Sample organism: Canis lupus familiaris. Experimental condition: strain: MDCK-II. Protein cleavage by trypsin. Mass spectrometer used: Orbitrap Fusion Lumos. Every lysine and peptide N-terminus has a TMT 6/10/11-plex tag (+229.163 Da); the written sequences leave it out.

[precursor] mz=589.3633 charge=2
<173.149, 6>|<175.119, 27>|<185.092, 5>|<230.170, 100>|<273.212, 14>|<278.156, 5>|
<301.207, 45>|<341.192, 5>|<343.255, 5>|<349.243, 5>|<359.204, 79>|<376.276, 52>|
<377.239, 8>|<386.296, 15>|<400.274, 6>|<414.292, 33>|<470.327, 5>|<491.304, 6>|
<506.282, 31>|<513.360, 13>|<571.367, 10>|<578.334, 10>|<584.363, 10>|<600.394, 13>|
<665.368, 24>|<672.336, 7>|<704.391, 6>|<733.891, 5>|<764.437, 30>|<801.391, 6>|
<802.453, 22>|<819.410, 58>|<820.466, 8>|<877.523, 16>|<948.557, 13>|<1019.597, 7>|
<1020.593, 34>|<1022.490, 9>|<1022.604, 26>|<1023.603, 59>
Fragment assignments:
y1 +K: 376.276
y2 +D: 491.304
y3 +S: 578.334
y4 +S: 665.368
y5 +V: 764.437
y6 +I: 877.523
b1 +A: 301.207
b2 +I: 414.292
b3 +V: 513.360
b4 +S: 600.394
b6 +SD: 802.453
a1: 273.212
a2: 386.296
intact tag: 230.170
Interpretation: AIVSSDK (0.99)
Molecular formula: C46[13C]8H94N10[15N]2O16; Theoretical neutral mass: 1176.7120 Da; Matched intensity: 47%; Backbone bonds with an ion: 6 of 6; Protein: Peptidylprolyl isomerase domain and WD repeat-containing protein 1 (PPWD1, A0A8P0N9S3); Organism: Canis lupus; Precursor neutral mass: 1176.712 Da; Residues whose order the peaks leave open: none